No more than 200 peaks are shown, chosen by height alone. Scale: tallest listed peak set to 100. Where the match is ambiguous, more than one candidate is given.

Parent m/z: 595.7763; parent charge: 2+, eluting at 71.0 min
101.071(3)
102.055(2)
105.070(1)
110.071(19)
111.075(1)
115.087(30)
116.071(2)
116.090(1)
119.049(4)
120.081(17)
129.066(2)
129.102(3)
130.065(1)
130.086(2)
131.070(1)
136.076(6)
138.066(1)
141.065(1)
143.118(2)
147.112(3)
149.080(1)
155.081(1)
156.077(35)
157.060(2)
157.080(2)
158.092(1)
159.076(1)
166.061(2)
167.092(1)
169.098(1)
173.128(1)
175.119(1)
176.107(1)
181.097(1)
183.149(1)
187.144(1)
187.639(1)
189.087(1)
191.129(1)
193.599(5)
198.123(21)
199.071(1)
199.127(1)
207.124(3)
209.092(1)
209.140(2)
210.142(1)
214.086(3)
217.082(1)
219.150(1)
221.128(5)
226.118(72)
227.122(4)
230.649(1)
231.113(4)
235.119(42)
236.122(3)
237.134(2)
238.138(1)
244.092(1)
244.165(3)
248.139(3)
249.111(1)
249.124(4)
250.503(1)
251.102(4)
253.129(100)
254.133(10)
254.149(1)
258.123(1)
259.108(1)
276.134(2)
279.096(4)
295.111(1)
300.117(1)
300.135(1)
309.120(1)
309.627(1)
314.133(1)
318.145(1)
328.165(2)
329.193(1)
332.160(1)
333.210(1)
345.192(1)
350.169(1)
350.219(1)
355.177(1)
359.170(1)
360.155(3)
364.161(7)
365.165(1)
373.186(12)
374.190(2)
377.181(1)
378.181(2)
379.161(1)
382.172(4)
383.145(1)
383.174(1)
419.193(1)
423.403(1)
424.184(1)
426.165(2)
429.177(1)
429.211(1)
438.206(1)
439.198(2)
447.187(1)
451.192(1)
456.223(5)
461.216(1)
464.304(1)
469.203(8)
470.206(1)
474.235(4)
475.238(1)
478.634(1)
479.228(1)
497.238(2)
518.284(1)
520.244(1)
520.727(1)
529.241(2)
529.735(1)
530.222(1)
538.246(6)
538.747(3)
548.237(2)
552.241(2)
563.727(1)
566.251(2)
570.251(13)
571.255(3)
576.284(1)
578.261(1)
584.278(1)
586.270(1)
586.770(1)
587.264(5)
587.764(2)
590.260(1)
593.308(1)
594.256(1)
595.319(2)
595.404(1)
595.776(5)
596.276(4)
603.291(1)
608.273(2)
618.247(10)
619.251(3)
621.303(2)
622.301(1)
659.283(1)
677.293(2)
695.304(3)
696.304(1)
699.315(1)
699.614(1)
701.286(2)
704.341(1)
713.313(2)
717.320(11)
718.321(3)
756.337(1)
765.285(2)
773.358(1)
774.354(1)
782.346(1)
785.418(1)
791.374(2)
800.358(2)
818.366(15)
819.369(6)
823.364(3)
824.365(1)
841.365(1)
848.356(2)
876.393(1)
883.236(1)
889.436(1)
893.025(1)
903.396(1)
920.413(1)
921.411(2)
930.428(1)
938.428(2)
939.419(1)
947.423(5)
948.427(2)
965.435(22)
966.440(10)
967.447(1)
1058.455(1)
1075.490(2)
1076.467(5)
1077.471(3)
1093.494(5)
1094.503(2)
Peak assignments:
  156.077 y(1) +H
  253.129 y(2) +P
  382.172 y(3) +E
  469.203 y(4) +S
  570.251 y(5) +T
  717.320 y(6) +F
  818.366 y(7) +T
  965.435 y(8) +F
  1093.494 y(9) +Q
  226.118 b(2) +PQ
  373.186 b(3) +F
  474.235 b(4) +T
  621.303 b(5) +F
  938.428 b(8) +TSE
  138.066 y(1)-18
  235.119 y(2)-18
  364.161 y(3)-18
  451.192 y(4)-18
  552.241 y(5)-18
  699.315 y(6)-18
  800.358 y(7)-18
  947.423 y(8)-18
  1075.490 y(9)-18
  1076.467 y(9)-17
  538.246 y(9)-18(2+)
  209.092 b(2)-17
  355.177 b(3)-18
  456.223 b(4)-18
  603.291 b(5)-18
  704.341 b(6)-18
  791.374 b(7)-18
  920.413 b(8)-18
  198.123 a(2)
  345.192 a(3)
  593.308 a(5)
  586.770 prec-18(2+)
  587.264 prec-17(2+)
  595.776 prec(2+)
  189.087 internal-TS
  199.071 internal-SE-18
  217.082 internal-SE
  221.128 internal-FT-28
  231.113 internal-FT-18
  248.139 internal-QF-28
  249.124 internal-FT
  276.134 internal-QF
  314.133 internal-SEP
  332.160 internal-TFT-18
  350.169 internal-TFT
  359.170 internal-QFT-18
  377.181 internal-QFT
  497.238 internal-FTFT
  101.071 imm(Q)
  102.055 imm(E)
  110.071 imm(H)
  120.081 imm(F)
  111.075 imm(H) iso1
  157.080 y(1) iso1
  199.127 a(2) iso1
  227.122 b(2) iso1
  236.122 y(2)-18 iso1
  254.133 y(2) iso1
  365.165 y(3)-18 iso1
  374.190 b(3) iso1
  383.174 y(3) iso1
  470.206 y(4) iso1
  475.238 b(4) iso1
  538.747 y(9)-18(2+) iso1
  571.255 y(5) iso1
  587.764 prec-17(2+) iso1
  596.276 prec(2+) iso1
  622.301 b(5) iso1
  718.321 y(6) iso1
  819.369 y(7) iso1
  948.427 y(8)-18 iso1
  966.440 y(8) iso1
  967.447 y(8) iso2
  1077.471 y(9)-17 iso1
  1094.503 y(9) iso1
Possible identities: {"PQFTFTSEPH": "99%"}
Monoisotopic mass: 1189.5404 Da | Error: -2.0 ppm | Cleavages seen: 9 of 9 | Source protein: Hepatocyte growth factor-like protein (MST1, P26927) | Location: 402-411 | Neutral mass: 1189.538 Da | Order not fixed by the main ion series: none

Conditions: Species: Homo sapiens. Recorded for this sample: extract: depleted plasma, basic reversed-phase peptide fraction; fraction: 8. Fragmentation was done with HCD.